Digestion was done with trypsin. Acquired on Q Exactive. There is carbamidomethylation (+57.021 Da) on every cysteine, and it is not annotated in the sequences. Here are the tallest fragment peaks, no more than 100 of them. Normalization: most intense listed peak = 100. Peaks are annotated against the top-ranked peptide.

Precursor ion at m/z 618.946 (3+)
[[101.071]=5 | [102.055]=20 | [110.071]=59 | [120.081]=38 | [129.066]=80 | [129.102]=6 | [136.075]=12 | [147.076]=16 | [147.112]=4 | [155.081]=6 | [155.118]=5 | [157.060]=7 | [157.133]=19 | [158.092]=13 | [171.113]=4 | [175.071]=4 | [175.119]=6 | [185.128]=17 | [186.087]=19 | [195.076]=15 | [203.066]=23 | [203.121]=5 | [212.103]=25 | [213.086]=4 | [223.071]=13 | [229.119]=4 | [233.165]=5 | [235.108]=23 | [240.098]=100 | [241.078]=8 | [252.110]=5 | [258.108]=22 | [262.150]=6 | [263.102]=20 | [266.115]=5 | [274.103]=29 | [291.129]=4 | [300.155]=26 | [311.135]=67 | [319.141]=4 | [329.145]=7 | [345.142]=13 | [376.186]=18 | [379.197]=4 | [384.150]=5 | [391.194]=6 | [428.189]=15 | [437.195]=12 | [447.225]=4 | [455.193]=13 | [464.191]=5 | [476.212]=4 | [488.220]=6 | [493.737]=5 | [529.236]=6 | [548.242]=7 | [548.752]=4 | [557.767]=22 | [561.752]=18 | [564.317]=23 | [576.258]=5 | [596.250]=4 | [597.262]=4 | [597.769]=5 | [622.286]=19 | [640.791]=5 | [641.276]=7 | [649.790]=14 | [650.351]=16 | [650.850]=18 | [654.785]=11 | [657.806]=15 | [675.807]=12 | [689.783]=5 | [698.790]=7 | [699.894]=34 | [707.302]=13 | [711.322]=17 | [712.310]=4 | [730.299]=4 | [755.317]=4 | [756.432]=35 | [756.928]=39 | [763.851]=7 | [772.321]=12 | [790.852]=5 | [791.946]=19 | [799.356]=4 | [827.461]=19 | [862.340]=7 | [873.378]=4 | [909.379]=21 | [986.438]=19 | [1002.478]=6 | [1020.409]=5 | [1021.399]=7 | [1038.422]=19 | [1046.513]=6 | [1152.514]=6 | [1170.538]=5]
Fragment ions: 240.098 = b2-H2O+, 311.135 = b3-H2O+, 110.071 = imm(H), 120.081 = imm(F), 274.103 = y3-NH3+, 300.155 = int. ALD, 258.108 = b2+, 909.379 = y8+, 102.055 = a1+, 1038.422 = y9+, 376.186 = int. LDF, 428.189 = y4+, 649.790 = y11++, 707.302 = y12++, 345.142 = int. DQT, 455.193 = y8++, 772.321 = y7+, 641.276 = y11-NH3++, 329.145 = b3+, 698.790 = y12-NH3++, 1021.399 = y9-NH3+, 763.851 = y13++, 529.236 = y5+, 790.852 = y14-NH3++, 576.258 = y10++, 101.071 = imm(Q), 640.791 = y11-H2O++, 1020.409 = y9-H2O+, 291.129 = y3+, 447.225 = int. ALDF
Proposed peptides:
#1 EQALDFIEHDQTHNAS (99%)
Modified residues: none | Molecular formula: C78H115N23O30 | Matched intensity: 40% | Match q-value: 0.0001 | Precursor neutral mass: 1853.816 Da | Order not fixed by the main ion series: E1-Q2, D10-Q11, N14-S16